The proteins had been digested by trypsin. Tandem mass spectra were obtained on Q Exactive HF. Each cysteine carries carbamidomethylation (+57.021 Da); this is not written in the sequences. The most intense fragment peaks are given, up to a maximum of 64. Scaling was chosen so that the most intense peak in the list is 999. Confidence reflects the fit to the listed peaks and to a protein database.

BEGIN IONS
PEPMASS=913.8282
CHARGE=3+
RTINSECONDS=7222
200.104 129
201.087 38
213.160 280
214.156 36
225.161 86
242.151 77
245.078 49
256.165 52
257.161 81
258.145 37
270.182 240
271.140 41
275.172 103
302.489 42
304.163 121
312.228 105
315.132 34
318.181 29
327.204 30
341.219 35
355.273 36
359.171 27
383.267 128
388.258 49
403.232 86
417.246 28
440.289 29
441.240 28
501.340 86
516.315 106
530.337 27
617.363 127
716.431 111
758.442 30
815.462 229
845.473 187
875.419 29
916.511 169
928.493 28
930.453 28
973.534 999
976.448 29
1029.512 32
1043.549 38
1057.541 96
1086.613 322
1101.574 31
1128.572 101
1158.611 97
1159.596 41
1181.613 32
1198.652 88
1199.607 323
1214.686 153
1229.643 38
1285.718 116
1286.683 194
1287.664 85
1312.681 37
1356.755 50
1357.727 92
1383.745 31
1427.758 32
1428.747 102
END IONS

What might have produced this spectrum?
1) VAVLGGGPGGYEAALAAAQLGAEVTLVER (99%)

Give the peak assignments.
mz,ion
200.104,int(AQ)
201.087,int(EA)
213.160,int(VL)
214.156,int(QL-CO)
242.151,int(QL)
256.165,int(AAL)
270.182,b_3
271.140,int(AAQ)
304.163,y_2
327.204,int(VLGG)
341.219,int(AVLG)
355.273,a_4
383.267,b_4
403.232,y_3
440.289,b_5
516.315,y_4
617.363,y_5
716.431,y_6
845.473,y_7
916.511,y_8
928.493,b_11
973.534,y_9
1057.541,b_12
1086.613,y_10
1128.572,b_13
1181.613,b_14-H2O
1199.607,b_14
1214.686,y_11
1285.718,y_12
1312.681,b_15
1356.755,y_13
1383.745,b_16

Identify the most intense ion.
Peak m/z 973.534 -> y_9: the last 9 residues (GAEVTLVER), charge 1+.